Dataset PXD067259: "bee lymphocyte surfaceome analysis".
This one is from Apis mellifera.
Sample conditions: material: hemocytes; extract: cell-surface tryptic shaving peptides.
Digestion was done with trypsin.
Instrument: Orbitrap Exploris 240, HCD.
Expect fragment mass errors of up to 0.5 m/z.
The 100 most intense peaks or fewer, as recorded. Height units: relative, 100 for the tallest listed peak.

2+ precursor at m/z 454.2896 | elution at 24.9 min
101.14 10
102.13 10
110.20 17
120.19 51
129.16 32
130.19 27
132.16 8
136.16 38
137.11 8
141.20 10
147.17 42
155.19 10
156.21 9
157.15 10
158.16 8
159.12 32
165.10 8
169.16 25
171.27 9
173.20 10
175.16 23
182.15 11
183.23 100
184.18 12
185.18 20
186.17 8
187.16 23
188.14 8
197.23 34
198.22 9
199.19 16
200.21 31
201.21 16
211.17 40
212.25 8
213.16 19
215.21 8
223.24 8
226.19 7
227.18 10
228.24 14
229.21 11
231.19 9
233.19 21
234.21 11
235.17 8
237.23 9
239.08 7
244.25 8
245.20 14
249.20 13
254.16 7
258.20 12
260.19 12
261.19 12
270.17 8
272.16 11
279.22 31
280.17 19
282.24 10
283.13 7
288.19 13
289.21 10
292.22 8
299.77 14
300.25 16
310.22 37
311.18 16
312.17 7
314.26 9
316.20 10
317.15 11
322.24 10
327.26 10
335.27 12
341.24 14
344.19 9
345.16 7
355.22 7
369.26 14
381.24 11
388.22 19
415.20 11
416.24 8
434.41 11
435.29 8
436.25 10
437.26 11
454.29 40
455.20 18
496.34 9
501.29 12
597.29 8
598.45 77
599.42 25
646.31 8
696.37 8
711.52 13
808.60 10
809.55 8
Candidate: VPLPIVNR
Conf.: almost certain, 99%
Modifications: none
Molecular formula: C42H74N12O10
Precursor mass error: -0.5 ppm
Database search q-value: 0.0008
Observed mass: 906.565 Da
Fragment matches:
- 175.16: y1
- 289.21: y2
- 388.22: y3
- 501.29: y4
- 598.45: y5
- 711.52: y6
- 808.60: y7
- 197.23: b2
- 310.22: b3
- 157.15: y1-18
- 272.16: y2-17
- 292.22: b3-18
- 169.16: a2
- 282.24: a3
- 599.42: y5 isotope